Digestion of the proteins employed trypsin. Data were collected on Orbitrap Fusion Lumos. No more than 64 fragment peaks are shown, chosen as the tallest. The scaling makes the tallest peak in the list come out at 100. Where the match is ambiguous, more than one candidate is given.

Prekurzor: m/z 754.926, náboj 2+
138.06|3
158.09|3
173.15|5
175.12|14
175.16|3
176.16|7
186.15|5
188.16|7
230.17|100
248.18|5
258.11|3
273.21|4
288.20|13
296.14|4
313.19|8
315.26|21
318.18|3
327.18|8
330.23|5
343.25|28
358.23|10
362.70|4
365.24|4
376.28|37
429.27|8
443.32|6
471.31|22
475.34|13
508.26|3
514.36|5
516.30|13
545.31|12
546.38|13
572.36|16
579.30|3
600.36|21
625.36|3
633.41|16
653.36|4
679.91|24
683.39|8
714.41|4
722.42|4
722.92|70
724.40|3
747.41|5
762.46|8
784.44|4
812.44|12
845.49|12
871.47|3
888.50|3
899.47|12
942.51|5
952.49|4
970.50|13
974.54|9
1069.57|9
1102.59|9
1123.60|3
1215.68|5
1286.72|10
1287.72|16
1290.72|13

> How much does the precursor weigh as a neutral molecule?
The neutral mass is 1507.837 Da, from (m/z − 1.00728) × 2.

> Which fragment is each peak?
[(376.28, "y1"), (475.34, "y2"), (546.38, "y3"), (633.41, "y4"), (762.46, "y5"), (343.25, "b1"), (471.31, "b2"), (600.36, "b3"), (845.49, "y6-CH4SO"), (974.54, "y7-CH4SO"), (1102.59, "y8-CH4SO"), (683.39, "b4-CH4SO"), (812.44, "b5-CH4SO"), (899.47, "b6-CH4SO"), (970.50, "b7-CH4SO"), (1069.57, "b8-CH4SO"), (315.26, "a1"), (443.32, "a2"), (572.36, "a3"), (722.92, "p-CH4SO(2+)"), (230.17, "intact tag")]

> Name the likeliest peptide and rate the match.
[TMT6plex]-LQEM[Oxidation]ESAVK[TMT6plex] [very high]

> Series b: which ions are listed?
b1, b2 and b3.